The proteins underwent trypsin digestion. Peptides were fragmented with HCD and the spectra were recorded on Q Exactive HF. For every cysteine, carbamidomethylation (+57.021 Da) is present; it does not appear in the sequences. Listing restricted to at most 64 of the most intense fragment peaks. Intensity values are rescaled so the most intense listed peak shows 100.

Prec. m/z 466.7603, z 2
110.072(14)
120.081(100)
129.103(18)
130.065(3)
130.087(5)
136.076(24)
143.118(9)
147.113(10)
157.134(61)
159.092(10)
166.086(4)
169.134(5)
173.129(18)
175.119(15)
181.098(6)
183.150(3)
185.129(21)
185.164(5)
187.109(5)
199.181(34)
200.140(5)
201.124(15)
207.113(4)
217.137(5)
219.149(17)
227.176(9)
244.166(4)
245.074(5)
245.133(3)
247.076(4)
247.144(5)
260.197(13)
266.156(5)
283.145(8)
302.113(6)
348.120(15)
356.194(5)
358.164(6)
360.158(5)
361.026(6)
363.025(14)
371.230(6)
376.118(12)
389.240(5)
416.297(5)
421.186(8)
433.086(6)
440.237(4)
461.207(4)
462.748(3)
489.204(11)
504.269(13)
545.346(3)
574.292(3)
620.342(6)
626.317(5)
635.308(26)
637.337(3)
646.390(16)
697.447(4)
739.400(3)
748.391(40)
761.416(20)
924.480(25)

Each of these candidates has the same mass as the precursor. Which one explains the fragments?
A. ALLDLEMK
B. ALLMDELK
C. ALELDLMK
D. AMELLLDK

Which one? B, ALLMDELK. Per candidate, the matched b and y ions number 4 for A, 7 for B, 3 for C and 1 for D.

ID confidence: very high
Peak labels:
147.113  y1+
260.197  y2+
389.240  y3+
504.269  y4+
635.308  y5+
748.391  y6+
185.129  b2+
129.103  y1-H2O+
130.087  y1-NH3+
371.230  y3-H2O+
157.134  a2+
358.164  internal DEL
360.158  internal LMD
376.118  internal MDE
489.204  internal LMDE